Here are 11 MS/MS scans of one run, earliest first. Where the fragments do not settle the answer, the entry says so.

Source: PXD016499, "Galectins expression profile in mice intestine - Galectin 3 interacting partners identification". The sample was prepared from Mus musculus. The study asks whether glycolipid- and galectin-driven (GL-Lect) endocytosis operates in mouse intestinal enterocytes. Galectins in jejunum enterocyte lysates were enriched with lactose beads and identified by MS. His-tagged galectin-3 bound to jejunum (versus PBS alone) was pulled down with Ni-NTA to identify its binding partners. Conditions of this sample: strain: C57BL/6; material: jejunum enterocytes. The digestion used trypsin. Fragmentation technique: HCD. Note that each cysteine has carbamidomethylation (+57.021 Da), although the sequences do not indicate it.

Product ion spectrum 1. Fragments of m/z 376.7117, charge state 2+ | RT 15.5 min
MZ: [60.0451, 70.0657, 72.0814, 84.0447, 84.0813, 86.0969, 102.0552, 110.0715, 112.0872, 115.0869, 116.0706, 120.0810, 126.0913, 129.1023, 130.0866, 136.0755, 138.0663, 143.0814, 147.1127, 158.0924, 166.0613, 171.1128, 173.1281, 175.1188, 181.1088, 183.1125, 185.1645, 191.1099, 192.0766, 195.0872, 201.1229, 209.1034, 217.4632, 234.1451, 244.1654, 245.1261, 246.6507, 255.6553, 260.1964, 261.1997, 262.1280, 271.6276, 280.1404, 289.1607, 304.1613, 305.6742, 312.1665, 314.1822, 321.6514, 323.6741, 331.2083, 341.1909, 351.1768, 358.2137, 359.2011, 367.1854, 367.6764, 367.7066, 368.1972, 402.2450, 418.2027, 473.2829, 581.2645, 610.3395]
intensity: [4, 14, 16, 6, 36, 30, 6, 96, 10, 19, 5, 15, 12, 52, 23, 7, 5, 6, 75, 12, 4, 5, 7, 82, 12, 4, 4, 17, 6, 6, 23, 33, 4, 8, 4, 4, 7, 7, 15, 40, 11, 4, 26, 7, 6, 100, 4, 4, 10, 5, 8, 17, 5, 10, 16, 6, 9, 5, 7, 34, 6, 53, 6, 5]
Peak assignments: 175.1188 y1 +R; 331.2083 y3 +GV; 402.2450 y4 +A; 473.2829 y5 +A; 610.3395 y6 +H; 305.6742 y6++; 341.1909 y7++ +A; 143.0814 b2 +AA; 280.1404 b3 +H; 351.1768 b4 +A; 158.0924 y1-NH3; 314.1822 y3-NH3; 262.1280 b3-H2O; 115.0869 a2; 367.7066 parent-H2O++; 368.1972 parent-NH3++; 181.1088 int AH-CO; 209.1034 int AH; 72.0814 imm. V; 110.0715 imm. H; 112.0872 imm. R-NH3
Call: AAHAAGVR (99%)
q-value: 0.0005; Protein match: Uridine phosphorylase 1 (Upp1, P52624); Taxon: Mus musculus; Residues the ladder does not order: G6-V7

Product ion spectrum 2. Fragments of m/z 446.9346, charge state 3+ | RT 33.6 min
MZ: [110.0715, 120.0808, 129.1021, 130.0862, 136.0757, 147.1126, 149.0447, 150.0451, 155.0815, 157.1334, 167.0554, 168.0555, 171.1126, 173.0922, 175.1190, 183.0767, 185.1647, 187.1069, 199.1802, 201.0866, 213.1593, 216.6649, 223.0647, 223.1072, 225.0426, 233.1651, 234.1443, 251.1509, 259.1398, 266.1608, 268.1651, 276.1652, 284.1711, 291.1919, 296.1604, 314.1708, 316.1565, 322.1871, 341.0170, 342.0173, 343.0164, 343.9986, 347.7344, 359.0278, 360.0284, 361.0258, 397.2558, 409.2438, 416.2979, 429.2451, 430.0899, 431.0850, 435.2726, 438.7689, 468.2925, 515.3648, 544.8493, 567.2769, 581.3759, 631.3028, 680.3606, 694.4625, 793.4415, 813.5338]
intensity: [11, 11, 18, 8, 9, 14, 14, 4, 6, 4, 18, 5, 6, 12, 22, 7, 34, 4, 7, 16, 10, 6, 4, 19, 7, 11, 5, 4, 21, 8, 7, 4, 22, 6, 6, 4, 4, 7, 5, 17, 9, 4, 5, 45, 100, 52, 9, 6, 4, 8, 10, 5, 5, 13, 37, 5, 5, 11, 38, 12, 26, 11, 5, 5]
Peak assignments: 147.1126 y1 +K; 416.2979 y3 +IR; 515.3648 y4 +V; 813.5338 y7 +QGL; 544.8493 y9++ +FK; 129.1021 y1-H2O; 130.0862 y1-NH3; 223.1072 a2; 120.0808 imm. F; 136.0757 imm. Y
Call: SYFKQGLVIRK (90%)
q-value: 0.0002; Protein match: Villin-1 (Vil1, Q62468); Taxon: Mus musculus; Residues the ladder does not order: S1-Y2, F3-K4, Q5-L7, I9-R10

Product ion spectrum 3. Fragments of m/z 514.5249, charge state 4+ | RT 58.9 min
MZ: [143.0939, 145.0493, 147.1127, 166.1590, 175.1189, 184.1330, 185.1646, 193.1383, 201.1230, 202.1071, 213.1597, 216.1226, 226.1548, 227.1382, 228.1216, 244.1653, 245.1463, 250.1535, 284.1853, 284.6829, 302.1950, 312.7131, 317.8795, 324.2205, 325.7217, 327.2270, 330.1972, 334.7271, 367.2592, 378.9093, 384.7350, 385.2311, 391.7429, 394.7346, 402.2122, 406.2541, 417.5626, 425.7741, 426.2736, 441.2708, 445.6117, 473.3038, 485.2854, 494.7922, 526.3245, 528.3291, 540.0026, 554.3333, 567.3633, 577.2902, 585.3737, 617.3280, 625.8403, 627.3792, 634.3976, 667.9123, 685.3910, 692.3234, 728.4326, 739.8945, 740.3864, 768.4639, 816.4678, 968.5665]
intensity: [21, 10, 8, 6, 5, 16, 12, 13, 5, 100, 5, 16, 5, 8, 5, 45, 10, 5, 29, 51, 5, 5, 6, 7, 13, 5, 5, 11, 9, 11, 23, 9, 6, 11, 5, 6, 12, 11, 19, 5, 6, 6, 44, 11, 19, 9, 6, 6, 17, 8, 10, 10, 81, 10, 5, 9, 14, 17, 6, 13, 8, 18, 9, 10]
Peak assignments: 147.1127 y1 +K; 244.1653 y2 +P; 692.3234 y6; 441.2708 b3 +RQR; 394.7346 b6++ +PIH; 494.7922 b8++ +LS; 330.1972 b8+++; 625.8403 b10++ +FD; 417.5626 b10+++; 739.8945 b12++ +ID; 226.1548 y2-H2O; 227.1382 y2-NH3; 617.3280 b10-NH3++
Call: RQRPIHLSFDIDAFDPK (99%)
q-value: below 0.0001; Protein match: Arginase-2, mitochondrial (Arg2, O08691); Taxon: Mus musculus; Residues the ladder does not order: R1-R3, P4-H6, L7-S8, F9-D10, A13-D15

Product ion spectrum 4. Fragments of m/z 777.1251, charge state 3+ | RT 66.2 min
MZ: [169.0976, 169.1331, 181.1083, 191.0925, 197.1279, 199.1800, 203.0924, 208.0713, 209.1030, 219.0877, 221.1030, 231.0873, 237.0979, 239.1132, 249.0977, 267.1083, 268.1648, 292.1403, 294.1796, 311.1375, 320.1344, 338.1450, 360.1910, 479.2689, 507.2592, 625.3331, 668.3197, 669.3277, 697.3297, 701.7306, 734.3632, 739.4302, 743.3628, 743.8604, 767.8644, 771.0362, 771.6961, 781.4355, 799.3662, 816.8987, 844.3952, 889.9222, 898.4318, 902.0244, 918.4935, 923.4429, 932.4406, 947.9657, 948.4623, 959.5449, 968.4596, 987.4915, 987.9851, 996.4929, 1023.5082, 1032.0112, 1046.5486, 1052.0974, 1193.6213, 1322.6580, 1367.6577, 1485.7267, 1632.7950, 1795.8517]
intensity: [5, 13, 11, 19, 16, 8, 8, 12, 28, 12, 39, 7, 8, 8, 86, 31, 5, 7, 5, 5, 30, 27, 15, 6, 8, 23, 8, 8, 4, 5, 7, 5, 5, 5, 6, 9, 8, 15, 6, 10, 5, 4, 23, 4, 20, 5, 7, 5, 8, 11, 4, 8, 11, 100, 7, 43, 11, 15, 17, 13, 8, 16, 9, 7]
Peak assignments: 902.0244 y15++; 959.5449 y16++ +D; 1052.0974 y18++ +GK; 701.7306 y18+++; 739.4302 y19+++ +I; 781.4355 b14-H2O++; 199.1800 a2
Call: IIGKDNLEALQRPMLLHLVR (60%)

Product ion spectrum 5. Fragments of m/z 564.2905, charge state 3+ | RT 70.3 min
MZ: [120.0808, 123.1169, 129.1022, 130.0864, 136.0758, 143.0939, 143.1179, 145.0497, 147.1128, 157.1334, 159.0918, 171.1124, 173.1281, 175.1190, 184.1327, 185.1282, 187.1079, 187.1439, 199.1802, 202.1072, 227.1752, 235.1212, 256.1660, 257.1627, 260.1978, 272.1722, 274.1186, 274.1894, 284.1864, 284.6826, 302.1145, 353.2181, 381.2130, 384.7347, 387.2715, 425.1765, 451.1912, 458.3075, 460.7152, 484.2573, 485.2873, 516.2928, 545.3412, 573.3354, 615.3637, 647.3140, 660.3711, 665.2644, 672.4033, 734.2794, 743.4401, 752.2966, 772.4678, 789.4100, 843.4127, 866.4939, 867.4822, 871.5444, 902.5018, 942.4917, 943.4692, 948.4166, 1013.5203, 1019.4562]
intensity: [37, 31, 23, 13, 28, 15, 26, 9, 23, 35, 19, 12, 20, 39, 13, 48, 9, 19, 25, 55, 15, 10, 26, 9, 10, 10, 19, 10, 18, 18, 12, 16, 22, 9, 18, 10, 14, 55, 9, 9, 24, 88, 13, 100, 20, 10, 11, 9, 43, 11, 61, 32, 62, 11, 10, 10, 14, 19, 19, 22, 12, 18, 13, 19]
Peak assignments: 175.1190 y1 +R; 274.1894 y2 +V; 387.2715 y3 +L; 458.3075 y4 +A; 573.3354 y5 +D; 672.4033 y6 +V; 743.4401 y7 +A; 302.1145 b2 +DW; 665.2644 b5 +PHE; 752.2966 b6 +S; 425.1765 b7++ +P; 948.4166 b8 +V; 1019.4562 b9 +A; 257.1627 y2-NH3; 274.1186 a2; 451.1912 int PHES; 647.3140 int PHESPV; 159.0918 imm. W
Call: DWPHESPVAVDALVR (99%)
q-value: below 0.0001; Protein match: Baculoviral IAP repeat-containing protein 1a (Naip1, Q9QWK5); Taxon: Mus musculus; Residues the ladder does not order: D1-W2, P3-E5

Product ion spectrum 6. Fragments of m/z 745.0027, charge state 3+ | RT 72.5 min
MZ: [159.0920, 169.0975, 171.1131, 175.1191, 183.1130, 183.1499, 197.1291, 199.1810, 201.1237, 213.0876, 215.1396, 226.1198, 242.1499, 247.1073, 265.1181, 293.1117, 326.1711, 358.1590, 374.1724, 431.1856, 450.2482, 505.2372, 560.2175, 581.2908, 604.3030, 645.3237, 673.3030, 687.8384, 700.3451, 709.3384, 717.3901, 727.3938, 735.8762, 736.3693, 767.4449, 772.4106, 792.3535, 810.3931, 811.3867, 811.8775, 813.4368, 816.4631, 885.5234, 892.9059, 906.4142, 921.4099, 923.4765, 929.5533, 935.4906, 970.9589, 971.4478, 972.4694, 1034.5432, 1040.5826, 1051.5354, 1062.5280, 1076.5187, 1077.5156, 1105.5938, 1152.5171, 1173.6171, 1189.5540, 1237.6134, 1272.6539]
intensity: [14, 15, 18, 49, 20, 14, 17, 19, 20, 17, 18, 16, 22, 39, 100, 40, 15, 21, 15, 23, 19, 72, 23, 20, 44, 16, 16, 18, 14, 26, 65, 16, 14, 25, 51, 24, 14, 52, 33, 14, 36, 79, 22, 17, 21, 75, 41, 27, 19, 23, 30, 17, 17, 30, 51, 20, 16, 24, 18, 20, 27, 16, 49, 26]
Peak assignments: 175.1191 y1 +R; 450.2482 y3 +FQ; 581.2908 y4 +M; 709.3384 y5 +Q; 810.3931 y6 +T; 923.4765 y7 +L; 1051.5354 y8 +Q; 1237.6134 y9 +W; 687.8384 y10++ +H; 811.3867 y12++ +CS; 892.9059 y13++ +Y; 921.4099 y14++ +G; 970.9589 y15++ +V; 293.1117 b2 +EY; 374.1724 b3-H2O; 431.1856 b4-H2O; 265.1181 a2; 159.0920 imm. W
Call: EYVGYCSHWQLTQMFQR (99%)
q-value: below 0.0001; Protein match: Mitochondrial chaperone BCS1 (Bcs1l, Q9CZP5); Taxon: Mus musculus; Residues the ladder does not order: E1-Y2, C6-S7, F15-Q16

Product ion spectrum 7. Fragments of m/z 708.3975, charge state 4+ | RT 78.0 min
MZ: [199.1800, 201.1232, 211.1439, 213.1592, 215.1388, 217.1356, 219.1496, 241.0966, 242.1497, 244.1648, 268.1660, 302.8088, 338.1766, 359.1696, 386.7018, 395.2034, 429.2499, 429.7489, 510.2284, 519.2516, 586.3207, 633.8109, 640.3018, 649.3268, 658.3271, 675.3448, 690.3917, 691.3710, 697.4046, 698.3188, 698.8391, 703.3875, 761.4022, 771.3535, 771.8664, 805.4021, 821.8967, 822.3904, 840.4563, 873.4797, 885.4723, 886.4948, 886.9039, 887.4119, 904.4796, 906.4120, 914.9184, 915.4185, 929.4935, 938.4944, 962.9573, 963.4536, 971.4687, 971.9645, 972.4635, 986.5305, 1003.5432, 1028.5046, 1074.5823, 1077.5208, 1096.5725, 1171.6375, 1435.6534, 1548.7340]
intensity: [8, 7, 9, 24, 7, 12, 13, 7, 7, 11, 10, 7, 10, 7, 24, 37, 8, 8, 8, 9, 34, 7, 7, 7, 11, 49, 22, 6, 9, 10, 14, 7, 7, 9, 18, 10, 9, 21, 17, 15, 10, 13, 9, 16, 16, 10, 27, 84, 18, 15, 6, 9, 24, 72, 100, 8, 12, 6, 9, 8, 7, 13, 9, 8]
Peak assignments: 703.3875 y6; 840.4563 y7 +H; 1096.5725 y9 +QQ; 697.4046 y12++ +AII; 873.4797 y22+++; 213.1592 b2 +IV
Call: IVVLEQKEQELQAIIQQHSIDLQK (60%)

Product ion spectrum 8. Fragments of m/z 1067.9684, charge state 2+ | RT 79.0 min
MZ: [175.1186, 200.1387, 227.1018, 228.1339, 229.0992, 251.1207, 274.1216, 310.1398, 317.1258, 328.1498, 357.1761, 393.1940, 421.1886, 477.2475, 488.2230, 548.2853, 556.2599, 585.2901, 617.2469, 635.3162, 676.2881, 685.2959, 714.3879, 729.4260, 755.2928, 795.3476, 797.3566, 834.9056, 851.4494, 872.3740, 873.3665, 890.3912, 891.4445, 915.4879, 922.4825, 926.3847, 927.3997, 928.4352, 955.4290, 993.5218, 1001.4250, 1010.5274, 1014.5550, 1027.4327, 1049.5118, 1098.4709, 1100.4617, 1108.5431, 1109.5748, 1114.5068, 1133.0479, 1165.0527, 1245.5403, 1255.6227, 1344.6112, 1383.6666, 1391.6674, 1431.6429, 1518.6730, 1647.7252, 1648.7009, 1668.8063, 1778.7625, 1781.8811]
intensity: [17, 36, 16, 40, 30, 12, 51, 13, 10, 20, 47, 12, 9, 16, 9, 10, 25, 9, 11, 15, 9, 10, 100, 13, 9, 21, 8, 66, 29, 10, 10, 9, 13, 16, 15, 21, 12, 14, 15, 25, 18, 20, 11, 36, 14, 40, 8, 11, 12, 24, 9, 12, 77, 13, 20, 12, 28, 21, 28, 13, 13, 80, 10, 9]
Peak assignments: 477.2475 y4; 548.2853 y5 +A; 635.3162 y6 +S; 795.3476 y7 +C; 926.3847 y8 +M; 1027.4327 y9 +T; 1098.4709 y10 +A; 1245.5403 y11 +F; 1344.6112 y12 +V; 1431.6429 y13 +S; 1518.6730 y14 +S; 1647.7252 y15 +E; 1778.7625 y16 +M; 228.1339 b2 +NI; 357.1761 b3 +E; 890.3912 b8; 872.3740 b8-H2O; 873.3665 b8-NH3; 200.1387 a2
Call: NIEMESSVFATMCSACGLK (99%)
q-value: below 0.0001; Protein match: Uridine phosphorylase 1 (Upp1, P52624); Taxon: Mus musculus; Residues the ladder does not order: N1-I2, C16-K19
Likely co-fragmented peptide: AAMFPETLDEGMQIPSTQFDAAHPTNVQR, charge 3, m/z 1068.17; its peaks: 175.1186 y1; 274.1216 b3; 421.1886 b4; 714.3879 y6; 851.4494 y7; 922.4825 y8; 993.5218 y9; 1108.5431 y10; 1255.6227 y11; 1383.6666 y12; 1668.8063 y15; 1781.8811 y16

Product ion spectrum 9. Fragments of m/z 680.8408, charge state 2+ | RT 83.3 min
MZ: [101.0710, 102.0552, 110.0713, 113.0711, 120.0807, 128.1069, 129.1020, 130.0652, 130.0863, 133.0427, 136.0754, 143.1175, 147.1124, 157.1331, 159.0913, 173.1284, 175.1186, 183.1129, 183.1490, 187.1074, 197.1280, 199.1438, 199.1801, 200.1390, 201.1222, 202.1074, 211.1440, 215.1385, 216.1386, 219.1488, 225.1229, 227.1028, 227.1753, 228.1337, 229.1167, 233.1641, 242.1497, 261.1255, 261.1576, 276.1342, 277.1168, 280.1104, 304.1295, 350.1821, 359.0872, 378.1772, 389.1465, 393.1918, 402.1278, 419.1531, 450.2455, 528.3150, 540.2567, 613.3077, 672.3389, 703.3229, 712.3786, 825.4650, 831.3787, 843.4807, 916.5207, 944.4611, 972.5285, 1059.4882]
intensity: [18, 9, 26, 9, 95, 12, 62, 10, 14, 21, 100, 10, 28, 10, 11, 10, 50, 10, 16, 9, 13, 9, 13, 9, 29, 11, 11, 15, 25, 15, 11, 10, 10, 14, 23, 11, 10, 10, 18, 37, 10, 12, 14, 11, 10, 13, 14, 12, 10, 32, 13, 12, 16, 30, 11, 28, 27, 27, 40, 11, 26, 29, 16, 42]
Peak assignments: 175.1186 y1 +R; 450.2455 y3 +FQ; 613.3077 y4 +Y; 712.3786 y5 +V; 825.4650 y6 +L; 972.5285 y7 +F; 229.1167 b2 +LD; 389.1465 b3 +C; 201.1222 a2; 101.0710 imm. Q; 120.0807 imm. F; 133.0427 imm. C(cam); 136.0754 imm. Y
Call: LDCFLVYFQR (99%)
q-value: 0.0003; Protein match: Regulator of nonsense transcripts 2 (Upf2, A2AT37); Taxon: Mus musculus; Residues the ladder does not order: L1-D2, F8-Q9

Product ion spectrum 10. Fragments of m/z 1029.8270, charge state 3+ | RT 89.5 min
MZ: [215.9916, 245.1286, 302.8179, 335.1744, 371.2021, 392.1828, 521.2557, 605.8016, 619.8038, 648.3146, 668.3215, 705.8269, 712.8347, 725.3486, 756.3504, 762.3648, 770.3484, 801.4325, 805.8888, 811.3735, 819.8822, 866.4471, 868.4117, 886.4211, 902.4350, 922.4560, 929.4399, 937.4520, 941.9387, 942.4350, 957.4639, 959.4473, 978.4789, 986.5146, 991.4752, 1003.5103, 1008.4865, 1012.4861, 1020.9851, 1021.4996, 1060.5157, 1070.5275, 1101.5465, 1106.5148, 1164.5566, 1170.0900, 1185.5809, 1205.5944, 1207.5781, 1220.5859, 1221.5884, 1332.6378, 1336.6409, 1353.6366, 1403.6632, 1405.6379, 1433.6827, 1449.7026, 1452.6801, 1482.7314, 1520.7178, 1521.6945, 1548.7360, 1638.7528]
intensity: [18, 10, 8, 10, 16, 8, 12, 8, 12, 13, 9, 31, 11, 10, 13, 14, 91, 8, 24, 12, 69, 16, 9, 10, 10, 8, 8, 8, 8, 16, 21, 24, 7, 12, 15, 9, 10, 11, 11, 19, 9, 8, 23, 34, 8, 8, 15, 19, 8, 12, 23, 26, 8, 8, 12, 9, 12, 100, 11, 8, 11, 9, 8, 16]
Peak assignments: 335.1744 y3 +GMK; 521.2557 y4 +W; 668.3215 y5 +F; 902.4350 y7 +SF; 959.4473 y8 +G; 1106.5148 y9 +F; 1205.5944 y10 +V; 1449.7026 y12 +PF; 725.3486 y12++; 371.2021 b3 +DVR; 801.4325 b7; 986.5146 b9 +NA; 1101.5465 b10 +D; 619.8038 b11++ +H; 648.3146 b12++ +G; 705.8269 b13++ +D; 770.3484 b14++ +E; 1638.7528 b15 +V; 819.8822 b15++; 868.4117 b16++ +P; 941.9387 b17++ +F; 991.4752 b18++ +V; 1405.6379 b25++; 1220.5859 b11-H2O; 1221.5884 b11-NH3; 1521.6945 b14-H2O; 811.3735 b15-NH3++; 245.1286 int PF; 942.4350 b17++ M+1
Call: DVRPPHVNADHGDEVPFVFGSFFWGMK (99%)
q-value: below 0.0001; Protein match: Carboxylic ester hydrolase (Ces2g, E9PV38); Taxon: Mus musculus; Residues the ladder does not order: D1-R3, P4-V7, N8-A9, S21-F22, M26-K27

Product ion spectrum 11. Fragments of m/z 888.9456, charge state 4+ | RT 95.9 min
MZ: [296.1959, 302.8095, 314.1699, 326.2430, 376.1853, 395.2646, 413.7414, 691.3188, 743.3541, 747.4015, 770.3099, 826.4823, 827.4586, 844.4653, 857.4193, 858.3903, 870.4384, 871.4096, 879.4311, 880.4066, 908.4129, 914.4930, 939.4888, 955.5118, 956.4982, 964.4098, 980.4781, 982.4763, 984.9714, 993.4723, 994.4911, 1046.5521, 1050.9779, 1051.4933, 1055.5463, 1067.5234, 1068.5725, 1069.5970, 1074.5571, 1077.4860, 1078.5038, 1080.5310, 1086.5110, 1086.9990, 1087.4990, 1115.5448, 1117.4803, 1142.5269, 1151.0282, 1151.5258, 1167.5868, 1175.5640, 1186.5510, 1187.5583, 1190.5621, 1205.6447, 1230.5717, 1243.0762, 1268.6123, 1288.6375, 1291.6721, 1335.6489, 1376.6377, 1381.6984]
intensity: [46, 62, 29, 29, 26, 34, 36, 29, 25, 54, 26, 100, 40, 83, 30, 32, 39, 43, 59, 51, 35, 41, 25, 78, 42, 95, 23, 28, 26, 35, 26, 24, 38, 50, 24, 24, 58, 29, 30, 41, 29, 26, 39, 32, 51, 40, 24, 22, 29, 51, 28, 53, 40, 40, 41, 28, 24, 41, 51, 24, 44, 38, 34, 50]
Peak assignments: 691.3188 y5; 964.4098 y8 +GTD; 1077.4860 y9 +I; 1190.5621 y10 +L; 1376.6377 y11 +W; 908.4129 y15++; 993.4723 y17++ +GL; 1050.9779 y18++ +D; 1086.5110 y19++ +A; 1151.0282 y20++ +E; 1186.5510 y21++ +A; 1243.0762 y22++ +L; 326.2430 b3 +VLL; 827.4586 b8; 955.5118 b9 +Q; 1068.5725 b10 +I; 984.9714 y17-NH3++; 1142.5269 y20-NH3++; 1080.5310 b21-NH3++; 314.1699 int LAE; 1151.5258 y20++ M+1
Call: VLLLSEDGQILAEADGLSTNHWLIGTDQCVER (90%)
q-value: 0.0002; Protein match: N-acetyl-D-glucosamine kinase (Nagk, Q9QZ08); Taxon: Mus musculus; Residues the ladder does not order: V1-L3, L4-G8, G16-L17, S18-H21, G25-D27, Q28-R32